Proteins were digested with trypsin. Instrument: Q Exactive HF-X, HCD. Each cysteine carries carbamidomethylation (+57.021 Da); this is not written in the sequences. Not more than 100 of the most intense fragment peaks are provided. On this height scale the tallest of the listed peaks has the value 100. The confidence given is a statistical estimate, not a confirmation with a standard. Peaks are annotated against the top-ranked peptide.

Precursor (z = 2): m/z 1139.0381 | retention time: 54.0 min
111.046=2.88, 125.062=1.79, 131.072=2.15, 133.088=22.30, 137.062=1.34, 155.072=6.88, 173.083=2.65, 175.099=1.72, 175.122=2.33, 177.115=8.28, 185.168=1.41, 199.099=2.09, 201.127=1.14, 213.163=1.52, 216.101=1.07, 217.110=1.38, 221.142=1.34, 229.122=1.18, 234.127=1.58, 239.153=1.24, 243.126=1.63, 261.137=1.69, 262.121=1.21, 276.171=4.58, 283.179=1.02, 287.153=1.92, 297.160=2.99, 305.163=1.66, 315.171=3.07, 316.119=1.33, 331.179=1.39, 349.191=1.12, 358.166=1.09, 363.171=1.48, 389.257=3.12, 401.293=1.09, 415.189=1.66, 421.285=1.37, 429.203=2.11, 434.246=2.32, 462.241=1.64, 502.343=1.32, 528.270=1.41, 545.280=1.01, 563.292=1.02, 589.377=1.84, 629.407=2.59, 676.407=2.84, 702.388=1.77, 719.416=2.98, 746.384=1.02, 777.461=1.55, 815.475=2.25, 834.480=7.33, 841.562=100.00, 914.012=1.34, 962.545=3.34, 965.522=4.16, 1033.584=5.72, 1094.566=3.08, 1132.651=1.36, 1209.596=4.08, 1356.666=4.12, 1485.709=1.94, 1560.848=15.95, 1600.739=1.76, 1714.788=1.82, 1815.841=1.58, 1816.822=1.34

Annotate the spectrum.
175.122 (y1), 201.127 (b2), 276.171 (y2), 297.160 (b3-H2O), 315.171 (b3), 363.171 (int(TNF)), 389.257 (y3), 434.246 (a4), 462.241 (b4), 502.343 (y4), 545.280 (b5-H2O), 563.292 (b5), 589.377 (y5), 676.407 (y6), 777.461 (y7), 834.480 (y8), 965.522 (y9), 1094.566 (y10), 1209.596 (y11), 1356.666 (y12), 1485.709 (y13), 1600.739 (y14), 1714.788 (y15), 1815.841 (y16)

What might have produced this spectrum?
VTNFTNDEFDEMGTSSLITR, probability 99%

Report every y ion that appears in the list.
y1, y2, y3, y4, y5, y6, y7, y8, y9, y10, y11, y12, y13, y14, y15 and y16.

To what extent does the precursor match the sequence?
Error +15.3 ppm vs. calculated m/z 1139.0206.

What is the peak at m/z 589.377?
The ion observed at m/z 589.377 is y5. It represents the last 5 residues (SLITR), charge 1+.